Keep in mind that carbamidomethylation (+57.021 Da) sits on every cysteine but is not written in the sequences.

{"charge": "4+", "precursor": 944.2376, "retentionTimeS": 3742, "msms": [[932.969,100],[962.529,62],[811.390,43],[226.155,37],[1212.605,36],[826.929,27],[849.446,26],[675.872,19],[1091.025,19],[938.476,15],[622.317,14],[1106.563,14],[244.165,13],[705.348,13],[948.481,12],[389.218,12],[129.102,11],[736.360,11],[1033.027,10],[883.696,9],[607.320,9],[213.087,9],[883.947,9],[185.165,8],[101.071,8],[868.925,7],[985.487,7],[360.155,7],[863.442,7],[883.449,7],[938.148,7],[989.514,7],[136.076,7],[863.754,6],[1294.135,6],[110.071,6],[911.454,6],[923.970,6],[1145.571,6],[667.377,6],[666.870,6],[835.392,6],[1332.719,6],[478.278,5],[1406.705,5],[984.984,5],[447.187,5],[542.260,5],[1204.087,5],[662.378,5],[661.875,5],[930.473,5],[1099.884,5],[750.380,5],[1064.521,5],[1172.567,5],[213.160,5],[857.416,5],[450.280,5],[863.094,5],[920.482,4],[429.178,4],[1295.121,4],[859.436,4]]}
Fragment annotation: 244.165 (y2), 826.929 (y15^2+), 932.969 (y17^2+), 622.317 (y17^3+), 989.514 (y18^2+), 1033.027 (y19^2+), 1106.563 (y20^2+), 1212.605 (y22^2+), 1294.135 (y23^2+), 863.094 (y23^3+), 1406.705 (y25^2+), 938.148 (y25^3+), 213.160 (b2), 478.278 (b4), 607.320 (b5), 736.360 (b6), 849.446 (b7), 962.529 (b8), 675.872 (b11^2+), 129.102 (y1-H2O), 226.155 (y2-H2O), 923.970 (y17-H2O^2+), 1204.087 (y22-NH3^2+), 1332.719 (b11-H2O), 666.870 (b11-H2O^2+), 185.165 (a2), 450.280 (a4), 213.087 (int(PD)), 360.155 (int(PDF)), 389.218 (int(PKY)), 447.187 (int(PDFS)), 101.071 (immonium Q), 110.071 (immonium H), 136.076 (immonium Y), 667.377 (b11-H2O^2+ iso1), 938.476 (y25^3+ iso1)
Peptide: VLQHEELLPKYPDFSIPDGSCPALGRPLREDPK
Match probability: 90%
Mass error: -0.9 ppm
Protein match: Sperm-associated microtubule inner protein 5 (SPMIP5, Q8WW14)
Protein positions: 170-202
Taxon: Homo sapiens
Measured neutral mass: 3772.921 Da
Order not shown by the fragments: V1-L2, Q3-H4, P9-K10, P12-D13, P17-D18, G19-D31, P32-K33

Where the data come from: The sample was taken from Homo sapiens. Recorded for this sample: material: ejaculated spermatozoa. Protease: trypsin. Fragmented by HCD.